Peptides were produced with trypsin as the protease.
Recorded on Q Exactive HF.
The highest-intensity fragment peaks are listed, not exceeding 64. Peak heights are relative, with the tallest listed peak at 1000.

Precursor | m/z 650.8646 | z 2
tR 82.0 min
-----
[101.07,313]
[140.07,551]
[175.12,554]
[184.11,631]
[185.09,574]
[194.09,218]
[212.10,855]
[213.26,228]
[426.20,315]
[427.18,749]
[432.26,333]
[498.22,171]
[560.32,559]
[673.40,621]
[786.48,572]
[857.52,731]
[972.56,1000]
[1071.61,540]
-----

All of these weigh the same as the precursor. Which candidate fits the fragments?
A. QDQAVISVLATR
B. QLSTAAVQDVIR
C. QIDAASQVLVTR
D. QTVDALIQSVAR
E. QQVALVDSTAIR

D, peptide QTVDALIQSVAR. Counting the matched b and y ions gives 1 for A, 2 for B, 1 for C, 8 for D and 1 for E.

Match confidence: confident
Marked peaks: 101.07 [a1]; 175.12 [y1]; 212.10 [b2-H2O]; 426.20 [b4-H2O]; 427.18 [b4-NH3]; 432.26 [y4]; 498.22 [b5-NH3]; 560.32 [y5]; 673.40 [y6]; 786.48 [y7]; 857.52 [y8]; 972.56 [y9]; 1071.61 [y10]